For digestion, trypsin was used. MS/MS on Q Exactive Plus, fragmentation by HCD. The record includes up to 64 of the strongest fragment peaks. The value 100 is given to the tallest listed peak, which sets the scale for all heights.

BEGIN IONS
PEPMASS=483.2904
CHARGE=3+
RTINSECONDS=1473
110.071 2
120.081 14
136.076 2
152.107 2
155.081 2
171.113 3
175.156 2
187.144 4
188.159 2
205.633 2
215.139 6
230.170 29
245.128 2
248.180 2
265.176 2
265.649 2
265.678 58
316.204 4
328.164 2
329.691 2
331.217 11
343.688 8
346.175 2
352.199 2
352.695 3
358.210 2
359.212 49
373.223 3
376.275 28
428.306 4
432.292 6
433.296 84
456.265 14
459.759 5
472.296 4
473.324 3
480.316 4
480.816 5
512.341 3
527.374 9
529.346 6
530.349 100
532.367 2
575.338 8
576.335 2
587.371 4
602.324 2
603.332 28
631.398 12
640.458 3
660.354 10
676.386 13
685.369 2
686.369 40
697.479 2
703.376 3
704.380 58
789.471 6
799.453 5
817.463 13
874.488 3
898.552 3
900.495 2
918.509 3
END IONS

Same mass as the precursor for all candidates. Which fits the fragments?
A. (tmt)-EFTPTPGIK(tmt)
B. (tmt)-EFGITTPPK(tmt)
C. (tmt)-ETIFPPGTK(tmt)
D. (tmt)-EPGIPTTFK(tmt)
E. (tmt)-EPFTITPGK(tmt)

E
Compare the matched b and y ions: 3 for A, 4 for B, 5 for C, 3 for D and 12 for E.

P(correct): 99%
Fragment annotation:
376.275	y1
433.296	y2
530.349	y3
265.678	y3²⁺
631.398	y4
316.204	y4²⁺
359.212	b1
456.265	b2
603.332	b3
704.380	b4
817.463	b5
918.509	b6
512.341	y3-H2O
686.369	b4-H2O
799.453	b5-H2O
900.495	b6-H2O
331.217	a1
575.338	a3
676.386	a4
789.471	a5
155.081	internal PG
187.144	internal TI-CO
215.139	internal TI
245.128	internal PF
328.164	internal PFT-H2O
346.175	internal PFT
120.081	F immonium
230.170	intact tag